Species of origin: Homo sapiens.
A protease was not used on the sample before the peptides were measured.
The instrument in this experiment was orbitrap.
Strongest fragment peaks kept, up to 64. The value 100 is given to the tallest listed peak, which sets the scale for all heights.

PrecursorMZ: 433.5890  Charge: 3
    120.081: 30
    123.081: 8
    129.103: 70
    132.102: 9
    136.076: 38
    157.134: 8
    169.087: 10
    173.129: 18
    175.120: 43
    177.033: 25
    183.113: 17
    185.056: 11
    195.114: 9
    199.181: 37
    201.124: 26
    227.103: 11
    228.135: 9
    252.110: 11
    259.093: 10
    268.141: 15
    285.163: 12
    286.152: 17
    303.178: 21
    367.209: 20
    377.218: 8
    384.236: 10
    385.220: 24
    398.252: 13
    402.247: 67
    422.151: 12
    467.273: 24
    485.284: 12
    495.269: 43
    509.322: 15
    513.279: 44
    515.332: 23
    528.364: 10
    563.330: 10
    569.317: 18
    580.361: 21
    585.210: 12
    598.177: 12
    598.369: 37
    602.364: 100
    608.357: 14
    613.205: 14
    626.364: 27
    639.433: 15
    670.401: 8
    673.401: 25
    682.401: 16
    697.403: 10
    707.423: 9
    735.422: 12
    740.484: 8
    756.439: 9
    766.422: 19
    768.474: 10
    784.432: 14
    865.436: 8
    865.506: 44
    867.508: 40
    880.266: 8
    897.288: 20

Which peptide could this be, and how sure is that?
1. EVRQIASIVQR: 99%

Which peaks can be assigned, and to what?
y(1)	175.120
a(2)	201.124
internal-VQ	228.135
y(2)-17	286.152
y(2)	303.178
b(3)-18	367.209
y(3)-18	384.236
b(3)	385.220
internal-RQI	398.252
y(3)	402.247
a(4)	485.284
b(4)-18	495.269
b(4)	513.279
y(4)	515.332
a(5)	598.369
y(5)	602.364
b(5)-18	608.357
b(5)	626.364
y(6)	673.401
b(6)	697.403
a(7)	756.439
b(7)-18	766.422
y(7)-18	768.474
b(7)	784.432

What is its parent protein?
Histone-lysine N-methyltransferase 2C (KMT2C, Q8NEZ4), residues 4531 to 4541.